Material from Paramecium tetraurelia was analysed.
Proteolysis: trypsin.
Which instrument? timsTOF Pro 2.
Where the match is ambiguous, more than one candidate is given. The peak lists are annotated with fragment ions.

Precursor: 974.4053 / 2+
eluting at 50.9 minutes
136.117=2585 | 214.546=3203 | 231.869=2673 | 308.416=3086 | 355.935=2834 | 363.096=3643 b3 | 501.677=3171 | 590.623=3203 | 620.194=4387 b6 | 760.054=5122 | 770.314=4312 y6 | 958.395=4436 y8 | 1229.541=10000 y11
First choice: C(cam)SDAADVSALTSSNC(cam)FDK (very likely, 90%)
Elemental formula: C77H122N22O33S2 | Theoretical neutral mass: 1946.7986 Da | Precursor error: -1.3 ppm | Backbone bonds with an ion: 5 of 17 | From protein: Uncharacterized protein (GSPATT00009132001, A0CPM3) | Protein's organism: Paramecium tetraurelia | Neutral mass: 1946.796 Da | Order not fixed by the main ion series: C1-D3, A4-D6, S8-L10, T11-S12, S13-K18